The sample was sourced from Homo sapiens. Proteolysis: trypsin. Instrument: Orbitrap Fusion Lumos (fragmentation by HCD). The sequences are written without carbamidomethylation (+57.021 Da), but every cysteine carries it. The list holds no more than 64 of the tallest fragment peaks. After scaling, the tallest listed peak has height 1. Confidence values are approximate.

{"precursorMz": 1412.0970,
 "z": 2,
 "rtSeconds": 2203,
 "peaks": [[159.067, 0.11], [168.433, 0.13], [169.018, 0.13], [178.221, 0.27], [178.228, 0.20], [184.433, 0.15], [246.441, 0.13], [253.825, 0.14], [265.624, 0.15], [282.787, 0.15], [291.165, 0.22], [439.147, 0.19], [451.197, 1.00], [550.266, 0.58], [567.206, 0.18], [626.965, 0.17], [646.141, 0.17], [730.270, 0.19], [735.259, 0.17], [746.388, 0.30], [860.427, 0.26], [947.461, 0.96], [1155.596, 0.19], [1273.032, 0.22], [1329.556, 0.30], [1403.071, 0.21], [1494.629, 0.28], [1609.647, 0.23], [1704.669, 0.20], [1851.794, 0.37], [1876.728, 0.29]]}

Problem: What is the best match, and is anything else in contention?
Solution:
1. MFCAGYLEGGKDSCQGDSGGPVVCSGK	99%

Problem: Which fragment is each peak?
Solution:
  291.165 y3
  451.197 y4
  550.266 y5
  746.388 y7
  860.427 y9
  947.461 y10
  1494.629 y15
  1609.647 y16
  1851.794 y19
  1273.032 y25^2
  439.147 b3
  567.206 b5
  730.270 b6
  1329.556 b12
  1704.669 b15
  1876.728 b17
  1403.071 precursor-H2O^2